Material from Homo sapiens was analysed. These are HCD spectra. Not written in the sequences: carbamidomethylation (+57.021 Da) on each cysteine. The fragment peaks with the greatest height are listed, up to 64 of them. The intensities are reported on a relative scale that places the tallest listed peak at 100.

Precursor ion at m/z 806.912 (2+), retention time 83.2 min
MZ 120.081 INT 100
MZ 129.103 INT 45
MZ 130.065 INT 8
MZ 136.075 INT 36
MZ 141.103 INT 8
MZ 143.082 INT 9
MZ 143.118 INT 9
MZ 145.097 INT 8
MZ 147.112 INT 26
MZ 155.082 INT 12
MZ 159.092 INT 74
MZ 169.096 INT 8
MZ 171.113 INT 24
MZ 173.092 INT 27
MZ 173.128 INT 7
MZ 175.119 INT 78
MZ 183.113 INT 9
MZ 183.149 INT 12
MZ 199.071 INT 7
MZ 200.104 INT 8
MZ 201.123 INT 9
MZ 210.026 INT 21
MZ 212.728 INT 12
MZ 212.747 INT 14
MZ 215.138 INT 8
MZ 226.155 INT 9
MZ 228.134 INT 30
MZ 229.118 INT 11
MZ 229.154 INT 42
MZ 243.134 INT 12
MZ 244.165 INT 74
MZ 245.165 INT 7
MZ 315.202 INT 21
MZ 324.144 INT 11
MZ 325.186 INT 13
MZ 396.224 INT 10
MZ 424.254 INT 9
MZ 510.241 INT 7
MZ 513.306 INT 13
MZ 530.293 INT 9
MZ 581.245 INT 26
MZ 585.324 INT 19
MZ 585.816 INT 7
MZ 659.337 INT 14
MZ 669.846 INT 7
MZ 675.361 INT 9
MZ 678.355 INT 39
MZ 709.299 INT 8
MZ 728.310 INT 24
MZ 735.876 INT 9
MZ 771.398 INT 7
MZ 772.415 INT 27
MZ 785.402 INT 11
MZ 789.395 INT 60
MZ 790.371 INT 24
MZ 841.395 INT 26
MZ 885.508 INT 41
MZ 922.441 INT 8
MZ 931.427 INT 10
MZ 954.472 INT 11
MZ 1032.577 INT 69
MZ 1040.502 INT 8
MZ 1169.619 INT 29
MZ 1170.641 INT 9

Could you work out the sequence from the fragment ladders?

A neutral mass of 1611.809 Da follows from the precursor at m/z 806.912 with charge 2+.

Series: y; read from: C-terminus; start: water plus a proton (19.018):
y1 147.112: +128.094 = K
y2 244.165: +97.053 = P
y3 315.202: +71.037 = A
y5 530.293: +215.091 = tentatively N + T, or Q + S, order unknown
y6 659.337: +129.044 = E
y7 772.415: +113.078 = L/I
y8 885.508: +113.093 = L/I
y9 1032.577: +147.069 = F
y10 1169.619: +137.042 = H
Mass difference, last y ion to MH+: 443.20 = a gap, left open

For the b series, read from the N-terminus and start from a proton (1.007):
b ion 143.082: +142.075 = possibly A + A
b ion 581.245: +438.163 = a gap, left open
b ion 728.310: +147.065 = F
b ion 841.395: +113.085 = L/I
b ion 954.472: +113.077 = L/I

Joining the ladders at b 143.082 and y 1169.619: 301.12 = tentatively D + W, order unknown

The steps fix [gap 142.075][gap 301.12]HFLLE[gap 215.091]APK, where a mass stands for residues that they leave open. L stands for leucine or isoleucine, which have the same mass.

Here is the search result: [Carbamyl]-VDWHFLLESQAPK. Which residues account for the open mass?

142.075 Da is [Carbamyl]-V, whose residues add up to 142.074.
301.12 Da is DW, whose residues add up to 301.106.
215.091 Da is SQ, whose residues add up to 215.091.
The whole peptide comes to 1611.805 Da, against 1611.809 measured.

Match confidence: secure
Fragment ions: 120.081 [Imm-F], 159.092 [Imm-W], 244.165 [y2], 1032.577 [y9], 129.103 [y1-H2O], 885.508 [y8], 678.355 [y11++], 1169.619 [y10], 772.415 [y7], 147.112 [y1], 581.245 [b4], 841.395 [b6], 728.310 [b5], 315.202 [y3], 585.324 [y10++], 659.337 [y6], 243.134 [int(LE)], 954.472 [b7], 324.144 [int(WH)], 530.293 [y5], 226.155 [y2-H2O], 735.876 [y12++], 143.082 [b1], 141.103 [int(AP-CO)], 200.104 [int(QA)], 169.096 [int(AP)], 215.138 [int(LE-CO)], 669.846 [y11-NH3++]